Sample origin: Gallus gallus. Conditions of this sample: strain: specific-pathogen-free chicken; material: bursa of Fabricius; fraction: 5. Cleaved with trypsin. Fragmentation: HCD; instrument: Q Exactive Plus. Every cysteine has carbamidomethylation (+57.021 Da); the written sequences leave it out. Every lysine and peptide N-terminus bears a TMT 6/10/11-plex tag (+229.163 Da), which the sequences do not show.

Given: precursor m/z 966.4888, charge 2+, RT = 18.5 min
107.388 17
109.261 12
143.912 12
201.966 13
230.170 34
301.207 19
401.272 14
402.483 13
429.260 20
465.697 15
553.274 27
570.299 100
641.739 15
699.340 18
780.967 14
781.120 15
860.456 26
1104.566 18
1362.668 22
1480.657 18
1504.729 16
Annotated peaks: y5 (570.299), y6 (699.340), b1 (301.207), b2 (429.260), b7 (860.456), b11 (1362.668), y5-NH3 (553.274), a2 (401.272), tag ion (230.170)
Candidates:
#1 AQSSSVAMLEEPPSNR	90%
Modified residues: only the fixed ones | Formula: C77[13C]4H135N22[15N]O29S | Monoisotopic mass: 1930.9621 Da | Error: +0.5 ppm | Explained intensity: 61% | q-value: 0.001 | Precursor neutral mass: 1930.963 Da | Residues the ladder does not order: S3-A7, M8-E10, P12-R16